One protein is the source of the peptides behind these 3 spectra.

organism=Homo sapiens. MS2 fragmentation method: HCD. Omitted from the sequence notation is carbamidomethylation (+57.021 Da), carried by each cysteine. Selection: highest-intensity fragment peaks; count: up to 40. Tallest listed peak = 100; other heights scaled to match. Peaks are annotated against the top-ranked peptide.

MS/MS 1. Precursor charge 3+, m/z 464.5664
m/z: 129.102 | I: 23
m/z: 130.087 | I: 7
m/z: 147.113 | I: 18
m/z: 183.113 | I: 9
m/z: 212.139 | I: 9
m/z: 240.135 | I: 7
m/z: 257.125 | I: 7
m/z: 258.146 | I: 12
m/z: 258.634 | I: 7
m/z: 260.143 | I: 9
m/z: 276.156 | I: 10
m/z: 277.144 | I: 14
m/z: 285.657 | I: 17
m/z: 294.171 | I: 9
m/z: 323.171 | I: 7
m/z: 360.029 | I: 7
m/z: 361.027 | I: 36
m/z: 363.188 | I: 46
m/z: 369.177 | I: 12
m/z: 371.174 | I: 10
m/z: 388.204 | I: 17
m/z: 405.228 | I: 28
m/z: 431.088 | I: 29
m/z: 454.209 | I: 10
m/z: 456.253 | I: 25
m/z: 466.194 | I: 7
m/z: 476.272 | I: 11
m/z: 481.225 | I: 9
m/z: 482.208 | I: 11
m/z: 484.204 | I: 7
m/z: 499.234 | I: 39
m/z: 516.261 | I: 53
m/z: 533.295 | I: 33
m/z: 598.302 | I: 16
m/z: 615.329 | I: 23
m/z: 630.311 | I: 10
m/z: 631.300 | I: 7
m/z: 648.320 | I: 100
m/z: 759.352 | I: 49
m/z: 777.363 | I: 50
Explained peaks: 147.113 [y1 +K], 276.156 [y2 +E], 363.188 [y3 +S], 476.272 [y4 +L], 533.295 [y5 +G], 648.320 [y6 +N[+0.9840]], 777.363 [y7 +E], 260.143 [b2 +KM], 388.204 [b3 +Q], 516.261 [b4 +Q], 258.634 [b4++], 615.329 [b5 +V], 129.102 [y1-H2O], 130.087 [y1-NH3], 258.146 [y2-H2O], 630.311 [y6-H2O], 631.300 [y6-NH3], 759.352 [y7-H2O], 371.174 [b3-NH3], 499.234 [b4-NH3], 598.302 [b5-NH3], 257.125 [int. QQ]
Proposed peptide: KMQQVEN[+0.9840]GLSEK
Probability correct: 99%

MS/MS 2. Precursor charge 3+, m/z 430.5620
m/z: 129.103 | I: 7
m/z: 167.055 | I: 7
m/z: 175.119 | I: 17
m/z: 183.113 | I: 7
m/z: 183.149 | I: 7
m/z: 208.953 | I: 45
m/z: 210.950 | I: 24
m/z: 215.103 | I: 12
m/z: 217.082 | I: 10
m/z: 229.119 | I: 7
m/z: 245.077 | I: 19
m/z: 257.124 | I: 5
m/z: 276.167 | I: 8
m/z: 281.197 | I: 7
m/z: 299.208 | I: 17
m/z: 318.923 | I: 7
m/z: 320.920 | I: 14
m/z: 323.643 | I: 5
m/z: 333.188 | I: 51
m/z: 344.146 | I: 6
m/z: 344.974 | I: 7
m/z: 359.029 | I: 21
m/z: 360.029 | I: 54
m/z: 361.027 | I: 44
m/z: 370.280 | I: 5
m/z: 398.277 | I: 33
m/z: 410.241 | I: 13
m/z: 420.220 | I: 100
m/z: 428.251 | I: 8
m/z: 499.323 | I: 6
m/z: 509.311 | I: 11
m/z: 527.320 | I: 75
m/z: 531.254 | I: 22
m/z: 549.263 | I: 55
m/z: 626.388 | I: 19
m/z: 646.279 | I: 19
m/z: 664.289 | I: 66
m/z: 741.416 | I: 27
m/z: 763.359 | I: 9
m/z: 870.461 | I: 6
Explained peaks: 175.119 [y1 +R], 276.167 [y2 +T], 333.188 [y3 +G], 420.220 [y4 +S], 549.263 [y5 +E], 664.289 [y6 +D], 763.359 [y7 +V], 299.208 [b3 +KAV], 398.277 [b4 +V], 527.320 [b5 +E], 626.388 [b6 +V], 741.416 [b7 +D], 870.461 [b8 +E], 531.254 [y5-H2O], 646.279 [y6-H2O], 323.643 [y6-H2O++], 183.113 [b2-NH3], 281.197 [b3-H2O], 509.311 [b5-H2O], 370.280 [a4], 499.323 [a5], 215.103 [int. VD], 217.082 [int. ES], 229.119 [int. VE], 245.077 [int. DE], 344.146 [int. EVD]
Proposed peptide: KAVVEVDESGTR
Probability correct: 99%

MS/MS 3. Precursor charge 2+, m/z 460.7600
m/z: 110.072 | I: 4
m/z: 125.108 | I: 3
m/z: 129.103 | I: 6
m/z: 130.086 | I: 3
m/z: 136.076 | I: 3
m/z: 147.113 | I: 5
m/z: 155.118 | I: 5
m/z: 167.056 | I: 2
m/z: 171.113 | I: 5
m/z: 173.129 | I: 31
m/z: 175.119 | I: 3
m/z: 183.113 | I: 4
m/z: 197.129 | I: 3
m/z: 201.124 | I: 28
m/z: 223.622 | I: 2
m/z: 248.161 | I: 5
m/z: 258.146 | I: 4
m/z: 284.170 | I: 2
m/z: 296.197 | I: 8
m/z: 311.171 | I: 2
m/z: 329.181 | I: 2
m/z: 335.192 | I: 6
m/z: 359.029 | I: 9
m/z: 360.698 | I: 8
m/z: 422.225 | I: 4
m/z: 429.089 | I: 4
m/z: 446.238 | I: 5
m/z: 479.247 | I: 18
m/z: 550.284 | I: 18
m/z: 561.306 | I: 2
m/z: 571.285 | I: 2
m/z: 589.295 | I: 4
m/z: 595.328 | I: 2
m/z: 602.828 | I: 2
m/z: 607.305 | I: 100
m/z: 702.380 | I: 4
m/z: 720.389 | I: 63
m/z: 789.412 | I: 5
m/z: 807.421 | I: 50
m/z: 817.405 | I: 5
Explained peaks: 147.113 [y1 +K], 248.161 [y2 +T], 335.192 [y3 +S], 422.225 [y4 +S], 479.247 [y5 +G], 550.284 [y6 +A], 607.305 [y7 +G], 720.389 [y8 +L], 360.698 [y8++], 807.421 [y9 +S], 201.124 [b2 +LS], 129.103 [y1-H2O], 130.086 [y1-NH3], 589.295 [y7-H2O], 702.380 [y8-H2O], 789.412 [y9-H2O], 183.113 [b2-H2O], 296.197 [b3-H2O], 173.129 [a2], 171.113 [int. LG], 258.146 [int. SLG], 329.181 [int. SLGA]
Proposed peptide: LSLGAGSSTK
Probability correct: 90%

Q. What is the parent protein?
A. Plasma serine protease inhibitor (SERPINA5, P05154).

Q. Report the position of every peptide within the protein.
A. LSLGAGSSTK (79-88), KMQQVENGLSEK (274-285), KAVVEVDESGTR (350-361).

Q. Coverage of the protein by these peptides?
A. Covered: 34 of 406 residues = 8%.